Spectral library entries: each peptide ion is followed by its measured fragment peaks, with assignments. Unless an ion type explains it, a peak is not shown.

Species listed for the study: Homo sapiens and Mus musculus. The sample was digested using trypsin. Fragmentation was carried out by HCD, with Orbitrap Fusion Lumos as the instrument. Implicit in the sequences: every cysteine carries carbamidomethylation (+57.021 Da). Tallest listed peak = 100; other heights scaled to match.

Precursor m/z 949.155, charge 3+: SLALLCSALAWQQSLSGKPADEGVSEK
147.113 4 y1
157.134 8 int LA-CO
159.092 5 W immonium
173.129 36 a2
185.129 8 int LA
201.123 42 b2
254.150 7 b3-H2O
257.125 4 int QQ
272.161 100 b3
274.123 4 int LC
298.213 8 int LAL
301.097 4 int CSA-H2O
315.146 5 int WQ
319.108 10 int CSA
343.198 5 int SALA
357.250 12 a4
363.188 17 y3
367.235 14 b4-H2O
385.245 44 b4
432.192 11 int LCSA
470.334 6 a5
480.318 6 b5-H2O
498.330 11 b5
519.278 11 y5
648.321 19 y6
763.348 7 y7
766.385 4 y15++
798.414 4 b8-H2O
821.904 6 y16-NH3++
830.414 7 y16++
913.428 4 y9-H2O
923.452 24 y17++
931.437 75 y9
958.970 28 y18++
1015.512 21 y19++
1041.520 4 y10-H2O
1051.032 14 y20++
1059.530 6 y10
1094.549 25 y21++
1116.552 18 y11
1166.053 9 y22-NH3++
1174.562 43 y22++
1203.585 25 y12
1222.597 4 y23-NH3++
1231.104 25 y23++
1287.640 7 y24++
1316.667 12 y13
1323.165 5 y25++
1403.699 25 y14
1513.749 5 y15-H2O
1514.733 11 y15-NH3
1531.759 13 y15
1642.791 8 y16-NH3
1659.816 12 y16
1845.892 10 y17
1916.927 5 y18
Reliability: confident

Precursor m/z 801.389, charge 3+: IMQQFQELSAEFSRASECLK
147.113 15 y1
217.137 100 a2
245.132 29 b2
260.198 10 y2
373.191 28 b3
387.167 16 int FQE-H2O
388.166 17 int MQQ
404.194 12 int QQF
405.178 9 int FQE
420.228 16 y3
501.250 13 b4
549.274 12 y4
648.319 8 b5
649.317 15 y11++
649.816 16 y11++ M+1
692.831 39 y12++
693.333 56 y12++ M+1
749.373 36 y13++
749.875 59 y13++ M+1
805.389 12 y14-NH3++
813.895 41 y14++
814.396 78 y14++ M+1
869.414 34 y15-NH3++
869.913 45 y15-NH3++ M+1
877.923 50 y15++
878.425 100 y15++ M+1
942.948 9 y16-NH3++
951.459 74 y16++
1006.481 13 y17-H2O++
1006.978 41 y17-NH3++
1007.477 82 y17-NH3++ M+1
1015.487 43 y17++
1071.008 40 y18-NH3++
1071.506 96 y18-NH3++ M+1
1079.517 23 y18++
1097.541 10 y9
1098.542 11 y9 M+1
1226.583 11 y10
1297.622 9 y11
1384.652 22 y12
1385.656 28 y12 M+1
1497.736 9 y13
1498.738 15 y13 M+1
Reliability: confident

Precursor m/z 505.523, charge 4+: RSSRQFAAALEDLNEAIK
147.113 21 y1
260.197 16 y2
315.130 11 int NEA
331.235 7 y3
452.742 26 b8++
460.277 9 y4
488.260 100 b9++
544.802 60 b10++
557.295 4 y5-NH3
574.320 33 y5
609.323 21 b11++
657.830 3 b12-H2O++
658.328 5 b12-NH3++
666.837 55 b12++
687.405 14 y6
723.378 4 b13++
723.880 4 b13++ M+1
802.431 31 y7
913.464 7 y8-H2O
931.473 12 y8
Reliability: confident